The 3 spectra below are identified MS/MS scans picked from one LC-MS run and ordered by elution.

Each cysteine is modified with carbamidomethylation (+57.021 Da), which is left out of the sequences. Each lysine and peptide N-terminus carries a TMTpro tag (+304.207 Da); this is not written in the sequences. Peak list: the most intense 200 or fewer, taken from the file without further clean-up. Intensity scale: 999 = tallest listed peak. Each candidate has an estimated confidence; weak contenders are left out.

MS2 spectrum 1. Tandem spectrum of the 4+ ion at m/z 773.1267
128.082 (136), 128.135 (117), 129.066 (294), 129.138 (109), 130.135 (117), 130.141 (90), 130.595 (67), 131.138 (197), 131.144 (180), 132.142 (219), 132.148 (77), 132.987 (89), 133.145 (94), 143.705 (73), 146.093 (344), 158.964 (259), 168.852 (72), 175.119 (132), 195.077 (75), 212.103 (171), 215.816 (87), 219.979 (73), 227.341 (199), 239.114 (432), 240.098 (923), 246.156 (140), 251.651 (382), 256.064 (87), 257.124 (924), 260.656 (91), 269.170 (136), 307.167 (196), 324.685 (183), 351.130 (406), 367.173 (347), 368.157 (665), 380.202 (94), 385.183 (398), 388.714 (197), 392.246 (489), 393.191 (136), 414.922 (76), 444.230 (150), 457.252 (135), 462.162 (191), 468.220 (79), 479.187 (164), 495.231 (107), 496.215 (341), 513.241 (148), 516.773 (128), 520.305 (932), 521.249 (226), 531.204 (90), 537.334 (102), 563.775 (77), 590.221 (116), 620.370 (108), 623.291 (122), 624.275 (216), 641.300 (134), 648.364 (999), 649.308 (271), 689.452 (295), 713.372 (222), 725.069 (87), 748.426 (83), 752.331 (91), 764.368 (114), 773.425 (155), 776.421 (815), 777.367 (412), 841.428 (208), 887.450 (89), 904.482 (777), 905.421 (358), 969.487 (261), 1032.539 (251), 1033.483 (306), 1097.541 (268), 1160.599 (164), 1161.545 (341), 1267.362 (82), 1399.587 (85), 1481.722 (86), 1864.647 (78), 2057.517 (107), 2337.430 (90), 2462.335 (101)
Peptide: SQQQQQQQQQQQQQQQQQQM(+15.99)AR
Estimated confidence: secure, 99%
Chemical formula: C115[13C]7H202N44[15N]2O46S | Organism: Rattus norvegicus
Fragment assignments: b3 = 648.36 | b2 = 520.31 | b4 = 776.42 | b5 = 904.48 | b1 = 392.25 | y6 = 777.37 | internal QQQ = 385.18 | y7 = 905.42 | y9 = 1161.55 | y8 = 1033.48 | y5 = 649.31 | y9-CH4SO = 1097.54 | y8-CH4SO = 969.49 | b6 = 1032.54 | y4 = 521.25 | y6-CH4SO = 713.37 | reporter = 132.14 | y7-CH4SO = 841.43 | reporter = 131.14 | reporter = 131.14 | b7 = 1160.60 | internal QQQQ = 513.24 | y2 = 246.16 | y3 = 393.19 | y4-CH4SO = 457.25 | y1 = 175.12 | reporter = 130.14 | reporter = 128.14 | reporter = 129.14 | a3 = 620.37 | reporter = 133.15 | reporter = 130.14 | b5-NH3 = 887.45 | y12-CH4SO = 1481.72 | a4 = 748.43 | reporter = 132.15

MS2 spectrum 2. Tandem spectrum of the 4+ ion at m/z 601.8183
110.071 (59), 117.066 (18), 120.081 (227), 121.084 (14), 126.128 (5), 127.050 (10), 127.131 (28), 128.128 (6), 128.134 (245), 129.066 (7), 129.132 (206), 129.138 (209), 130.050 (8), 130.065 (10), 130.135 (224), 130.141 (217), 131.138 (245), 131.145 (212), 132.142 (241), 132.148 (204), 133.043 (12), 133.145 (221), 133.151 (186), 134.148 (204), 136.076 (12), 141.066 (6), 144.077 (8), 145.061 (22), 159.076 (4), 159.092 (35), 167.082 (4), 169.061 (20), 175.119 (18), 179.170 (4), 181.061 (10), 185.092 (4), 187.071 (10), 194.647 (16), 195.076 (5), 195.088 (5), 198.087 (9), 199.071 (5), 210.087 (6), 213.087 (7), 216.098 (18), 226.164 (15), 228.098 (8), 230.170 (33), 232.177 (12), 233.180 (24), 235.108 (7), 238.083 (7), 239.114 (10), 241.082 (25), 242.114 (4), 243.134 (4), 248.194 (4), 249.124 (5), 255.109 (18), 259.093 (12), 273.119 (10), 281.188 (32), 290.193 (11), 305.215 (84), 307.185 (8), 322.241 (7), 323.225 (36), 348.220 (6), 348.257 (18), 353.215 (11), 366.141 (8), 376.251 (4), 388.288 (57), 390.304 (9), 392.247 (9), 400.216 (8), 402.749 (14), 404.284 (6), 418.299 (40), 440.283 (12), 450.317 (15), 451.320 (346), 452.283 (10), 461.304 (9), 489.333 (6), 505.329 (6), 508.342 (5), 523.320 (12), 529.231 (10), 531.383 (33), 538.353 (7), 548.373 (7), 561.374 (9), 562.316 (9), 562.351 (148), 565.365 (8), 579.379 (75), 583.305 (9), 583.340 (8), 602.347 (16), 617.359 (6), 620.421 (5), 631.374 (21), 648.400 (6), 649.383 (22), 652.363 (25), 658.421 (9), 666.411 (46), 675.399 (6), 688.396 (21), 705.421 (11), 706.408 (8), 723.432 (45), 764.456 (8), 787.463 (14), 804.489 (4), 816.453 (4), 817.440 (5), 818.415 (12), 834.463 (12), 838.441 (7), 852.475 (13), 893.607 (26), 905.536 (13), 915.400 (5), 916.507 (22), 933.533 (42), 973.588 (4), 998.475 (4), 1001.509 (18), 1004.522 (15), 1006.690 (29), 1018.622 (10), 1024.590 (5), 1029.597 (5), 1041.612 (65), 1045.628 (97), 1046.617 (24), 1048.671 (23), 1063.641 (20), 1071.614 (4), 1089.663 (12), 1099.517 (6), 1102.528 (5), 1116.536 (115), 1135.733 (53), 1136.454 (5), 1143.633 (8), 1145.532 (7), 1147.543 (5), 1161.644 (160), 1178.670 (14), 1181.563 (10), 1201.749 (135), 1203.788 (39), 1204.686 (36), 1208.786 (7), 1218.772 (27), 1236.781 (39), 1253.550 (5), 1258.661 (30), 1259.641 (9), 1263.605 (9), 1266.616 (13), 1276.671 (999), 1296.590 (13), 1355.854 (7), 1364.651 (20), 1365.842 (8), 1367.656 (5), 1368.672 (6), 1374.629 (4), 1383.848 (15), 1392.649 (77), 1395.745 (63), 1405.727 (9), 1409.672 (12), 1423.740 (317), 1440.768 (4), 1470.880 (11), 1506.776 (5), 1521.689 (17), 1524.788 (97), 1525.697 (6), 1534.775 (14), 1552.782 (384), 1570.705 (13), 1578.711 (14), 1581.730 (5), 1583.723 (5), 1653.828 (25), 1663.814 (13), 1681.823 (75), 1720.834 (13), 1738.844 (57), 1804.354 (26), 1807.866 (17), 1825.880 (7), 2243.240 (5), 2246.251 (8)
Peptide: TRLEELDDFEEGSQK
Estimated confidence: secure, 99%
Chemical formula: C91[13C]14H168N22[15N]4O37
Fragment assignments: b8 = 1276.67 | b10 = 1552.78 | y1 = 451.32 | b9 = 1423.74 | reporter = 128.13 | reporter = 131.14 | reporter = 132.14 | Imm-F = 120.08 | reporter = 130.14 | reporter = 133.15 | reporter = 130.14 | reporter = 131.15 | reporter = 129.14 | reporter = 129.13 | reporter = 132.15 | reporter = 134.15 | reporter = 133.15 | b7 = 1161.64 | y2-NH3 = 562.35 | a10 = 1524.79 | whole tag = 305.22 | y2 = 579.38 | b11 = 1681.82 | a9 = 1395.75 | b12 = 1738.84 | y3 = 666.41 | y4 = 723.43 | b5 = 933.53 | b8-H2O = 1258.66 | reporter = 127.13 | internal EE-H2O = 241.08 | a11 = 1653.83 | b6 = 1046.62 | y3-NH3 = 649.38 | internal GS = 145.06 | b5-NH3 = 916.51 | internal EG-H2O = 169.06 | internal SQ = 216.10 | internal GSQ-H2O = 255.11 | internal GS-CO = 117.07 | b13-H2O = 1807.87 | y1++ = 226.16 | b10-H2O = 1534.78 | b4-NH3 = 787.46 | Imm-F M+1 = 121.08 | b4++ = 402.75 | y5 = 852.48 | b11-H2O = 1663.81 | b12-H2O = 1720.83 | a5 = 905.54 | internal EE = 259.09 | y5-H2O = 834.46 | y4-H2O = 705.42 | y4-H2O++ = 353.22 | y2++ = 290.19 | internal GS-H2O = 127.05 | internal EG = 187.07 | a6 = 1018.62 | internal GSQ = 273.12 | b8-NH3 = 1259.64 | b3-NH3 = 658.42 | internal SQ-H2O = 198.09 | b9-H2O = 1405.73 | y4-NH3 = 706.41 | b7-H2O = 1143.63 | b13 = 1825.88 | y3-H2O = 648.40 | reporter = 128.13 | reporter = 126.13 | b6-NH3 = 1029.60 | internal EG-CO = 159.08 | internal LE = 243.13 | b4 = 804.49

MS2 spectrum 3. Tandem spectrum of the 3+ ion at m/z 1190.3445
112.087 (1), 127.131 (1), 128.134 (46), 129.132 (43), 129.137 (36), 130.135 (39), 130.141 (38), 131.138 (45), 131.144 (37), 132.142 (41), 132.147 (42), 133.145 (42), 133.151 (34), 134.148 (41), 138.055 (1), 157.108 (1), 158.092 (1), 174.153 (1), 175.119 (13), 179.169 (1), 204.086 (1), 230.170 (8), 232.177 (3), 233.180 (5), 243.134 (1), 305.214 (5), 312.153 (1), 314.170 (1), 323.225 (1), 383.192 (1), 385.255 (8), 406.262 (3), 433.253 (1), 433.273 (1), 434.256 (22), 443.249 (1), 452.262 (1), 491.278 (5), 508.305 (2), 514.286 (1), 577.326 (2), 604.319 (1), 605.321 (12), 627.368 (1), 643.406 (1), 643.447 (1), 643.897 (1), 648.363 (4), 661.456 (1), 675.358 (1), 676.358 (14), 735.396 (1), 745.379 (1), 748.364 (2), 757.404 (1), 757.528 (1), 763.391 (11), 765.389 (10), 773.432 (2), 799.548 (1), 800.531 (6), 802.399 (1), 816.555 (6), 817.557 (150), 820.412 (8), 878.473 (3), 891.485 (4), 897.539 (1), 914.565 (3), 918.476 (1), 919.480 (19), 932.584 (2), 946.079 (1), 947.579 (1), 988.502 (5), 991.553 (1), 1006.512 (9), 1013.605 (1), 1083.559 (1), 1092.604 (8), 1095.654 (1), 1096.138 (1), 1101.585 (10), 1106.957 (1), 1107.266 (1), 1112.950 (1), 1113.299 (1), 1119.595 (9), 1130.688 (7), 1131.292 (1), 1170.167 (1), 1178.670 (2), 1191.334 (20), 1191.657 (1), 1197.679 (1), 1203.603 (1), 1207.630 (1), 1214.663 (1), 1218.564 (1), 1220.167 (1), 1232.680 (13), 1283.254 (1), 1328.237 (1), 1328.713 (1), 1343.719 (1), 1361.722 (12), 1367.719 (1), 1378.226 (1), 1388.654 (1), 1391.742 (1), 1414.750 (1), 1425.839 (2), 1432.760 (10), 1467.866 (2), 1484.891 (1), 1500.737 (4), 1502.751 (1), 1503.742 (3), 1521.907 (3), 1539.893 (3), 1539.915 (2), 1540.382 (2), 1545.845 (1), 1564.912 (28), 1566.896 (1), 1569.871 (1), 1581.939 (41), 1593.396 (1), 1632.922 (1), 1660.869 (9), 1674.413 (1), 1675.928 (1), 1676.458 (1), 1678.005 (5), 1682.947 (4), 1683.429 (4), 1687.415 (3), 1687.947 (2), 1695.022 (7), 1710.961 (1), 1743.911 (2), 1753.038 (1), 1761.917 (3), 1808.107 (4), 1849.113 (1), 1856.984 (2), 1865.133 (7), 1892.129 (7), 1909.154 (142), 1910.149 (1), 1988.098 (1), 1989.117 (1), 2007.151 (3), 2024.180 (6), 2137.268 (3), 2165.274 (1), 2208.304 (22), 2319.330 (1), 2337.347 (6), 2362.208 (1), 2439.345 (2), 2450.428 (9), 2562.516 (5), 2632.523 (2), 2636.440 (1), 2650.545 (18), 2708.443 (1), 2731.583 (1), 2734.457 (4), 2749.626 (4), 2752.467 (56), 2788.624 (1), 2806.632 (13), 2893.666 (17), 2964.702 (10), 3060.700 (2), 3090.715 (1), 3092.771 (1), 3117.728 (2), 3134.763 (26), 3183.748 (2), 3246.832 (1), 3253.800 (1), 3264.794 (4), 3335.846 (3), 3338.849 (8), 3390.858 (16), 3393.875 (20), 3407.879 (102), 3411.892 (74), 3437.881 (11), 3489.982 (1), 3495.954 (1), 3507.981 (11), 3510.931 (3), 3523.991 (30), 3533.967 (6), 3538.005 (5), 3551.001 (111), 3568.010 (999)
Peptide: EGNASGVSLLEALDTILPPTRPTDKPLR
Estimated confidence: probable, 90%
Chemical formula: C145[13C]14H268N38[15N]4O49
Fragment assignments: y4 = 817.56 | y14 = 1909.15 | b24 = 2752.47 | reporter = 128.13 | reporter = 131.14 | reporter = 129.13 | reporter = 133.15 | reporter = 132.15 | reporter = 134.15 | y11 = 1581.94 | reporter = 132.14 | reporter = 130.14 | reporter = 130.14 | reporter = 131.14 | reporter = 129.14 | reporter = 133.15 | y11-NH3 = 1564.91 | b1 = 434.26 | y17 = 2208.30 | b7 = 919.48 | y21 = 2650.55 | y24 = 2893.67 | b4 = 676.36 | y23 = 2806.63 | y1 = 175.12 | b10 = 1232.68 | b3 = 605.32 | b11 = 1361.72 | b5 = 763.39 | y25 = 2964.70 | b12 = 1432.76 | b9-H2O = 1101.59 | b9 = 1119.60 | b8 = 1006.51 | y19 = 2450.43 | b14 = 1660.87 | b6 = 820.41 | y3 = 385.26 | y7 = 1130.69 | y12 = 1695.02 | y14-NH3 = 1892.13 | y15 = 2024.18 | y18 = 2337.35 | y4-NH3 = 800.53 | b8-H2O = 988.50 | whole tag = 305.21 | y12-NH3 = 1678.01 | b2 = 491.28 | b26-NH3 = 3264.79 | y13 = 1808.11 | b24-H2O = 2734.46 | a7 = 891.49 | a4 = 648.36 | y22 = 2749.63 | b15 = 1761.92 | a1 = 406.26 | y16 = 2137.27 | y5-H2O = 914.57 | y15-NH3 = 2007.15 | b16-H2O = 1856.98 | y10-NH3 = 1467.87 | b21 = 2439.35 | a3 = 577.33 | y5 = 932.58 | b15-H2O = 1743.91 | y21-H2O = 2632.52 | y4-H2O = 799.55 | b21++ = 1220.17 | b5-H2O = 745.38 | a5 = 735.40 | y18-H2O = 2319.33 | b6-H2O = 802.40 | internal SLLE = 443.25 | y14-H2O++ = 946.08 | b17 = 1988.10 | b13 = 1545.85 | y10 = 1484.89 | Imm-R-NH3 = 112.09 | y23-H2O = 2788.62 | y14 M+1 = 1910.15 | y1-H2O = 157.11 | y8++ = 643.90 | b10-H2O = 1214.66 | internal LEA = 314.17 | internal KPL = 643.45 | b12-H2O = 1414.75 | internal PPTR = 452.26 | b11-H2O = 1343.72 | y17-H2O++ = 1095.65 | reporter = 127.13 | y17-NH3++ = 1096.14 | b17 M+1 = 1989.12 | y1-NH3 = 158.09 | y22-H2O = 2731.58

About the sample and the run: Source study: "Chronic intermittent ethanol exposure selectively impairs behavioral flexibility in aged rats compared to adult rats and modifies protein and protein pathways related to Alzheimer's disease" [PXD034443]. Material from Rattus norvegicus was analysed. Conditions of this sample: material: hippocampus; time: aged (70 weeks old at start); tmt mix: ethanol gavage and water gavage rats; fraction: 12. Digestion: trypsin. Spectra were acquired on Q Exactive HF.